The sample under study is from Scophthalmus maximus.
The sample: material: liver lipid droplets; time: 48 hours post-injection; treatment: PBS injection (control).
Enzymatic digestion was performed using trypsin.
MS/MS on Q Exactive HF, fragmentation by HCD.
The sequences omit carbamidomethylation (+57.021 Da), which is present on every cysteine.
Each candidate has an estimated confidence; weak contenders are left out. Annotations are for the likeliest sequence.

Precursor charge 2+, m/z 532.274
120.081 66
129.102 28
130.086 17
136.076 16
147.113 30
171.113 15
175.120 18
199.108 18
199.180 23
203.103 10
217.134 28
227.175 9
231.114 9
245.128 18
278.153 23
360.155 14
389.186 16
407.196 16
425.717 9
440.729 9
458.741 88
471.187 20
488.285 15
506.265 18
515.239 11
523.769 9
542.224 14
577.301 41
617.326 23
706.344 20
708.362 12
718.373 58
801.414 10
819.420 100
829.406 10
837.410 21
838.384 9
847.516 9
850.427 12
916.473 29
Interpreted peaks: {"y1 +R": 175.12, "y4 +EAL": 488.29, "y5 +E": 617.33, "y6 +T": 718.37, "y7 +T": 819.42, "y8 +P": 916.47, "y8++": 458.74, "b2 +FP": 245.13, "y7-H2O": 801.41, "a2": 217.13, "internal-PT-CO": 171.11, "internal-PT": 199.11, "internal-TT": 203.10, "imm. F": 120.08}
Proposed peptide: FPTTEEALR
Estimated confidence: almost certain
Intensity explained: 54% | Backbone bonds with an ion: 6 of 8 | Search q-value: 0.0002 | Protein match: Gap junction protein (gja13.1, A0A2U9CUK9) | Taxon: Scophthalmus maximus | Neutral mass: 1062.533 Da | Order not fixed by the main ion series: E6-L8